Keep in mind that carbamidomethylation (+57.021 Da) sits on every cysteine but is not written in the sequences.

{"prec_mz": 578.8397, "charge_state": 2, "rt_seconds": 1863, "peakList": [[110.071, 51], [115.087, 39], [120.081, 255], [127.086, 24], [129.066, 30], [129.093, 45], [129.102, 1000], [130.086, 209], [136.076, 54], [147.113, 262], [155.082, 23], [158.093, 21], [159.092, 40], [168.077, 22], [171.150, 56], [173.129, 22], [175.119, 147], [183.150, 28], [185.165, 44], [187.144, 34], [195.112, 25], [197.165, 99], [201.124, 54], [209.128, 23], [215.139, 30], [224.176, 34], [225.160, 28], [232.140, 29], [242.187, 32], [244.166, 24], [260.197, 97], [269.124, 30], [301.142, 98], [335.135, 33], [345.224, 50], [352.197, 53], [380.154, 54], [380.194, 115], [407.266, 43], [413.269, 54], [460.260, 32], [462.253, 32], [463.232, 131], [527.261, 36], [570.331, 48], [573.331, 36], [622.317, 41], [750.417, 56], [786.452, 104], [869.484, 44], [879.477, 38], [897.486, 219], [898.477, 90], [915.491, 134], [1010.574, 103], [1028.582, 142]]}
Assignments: Imm-F at 120.081 | internal-GP-CO at 127.086 | y1-H2O at 129.102 | y1-NH3 at 130.086 | y1 at 147.113 | internal-GP at 155.082 | b2-H2O at 224.176 | b2-NH3 at 225.160 | b2 at 242.187 | y2 at 260.197 | y6++ at 345.224 | internal-D[Dehydrated]GPK at 380.194 | y3 at 407.266 | p-NH3++ at 570.331 | b6 at 622.317 | b7 at 750.417 | y7 at 786.452 | a8 at 869.484 | b8-H2O at 879.477 | b8 at 897.486 | y8-NH3 at 898.477 | y8 at 915.491 | b9 at 1010.574 | y9 at 1028.582
Call: KLED[Dehydrated]GPKFLK
ID confidence: 85%
Mods: dehydration on D4
Monoisotopic mass: 1155.6652 Da
Share of listed intensity explained: 68%
Bond coverage: 8 of 9
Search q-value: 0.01
Precursor neutral mass: 1155.665 Da
Residues the ladder does not order: G5-P6

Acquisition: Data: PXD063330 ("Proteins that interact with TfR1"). Sample organism: Homo sapiens. The sample: material: cell lysate immunoprecipitate; genotype: stable Flag-TfR1 expression; treatment: anti-Flag pull-down (bait Flag-TfR1); extract: anti-Flag immunoprecipitation, gel-excised tryptic digest. Cleaved with trypsin. The instrument in this experiment was Q Exactive; ions were fragmented by HCD.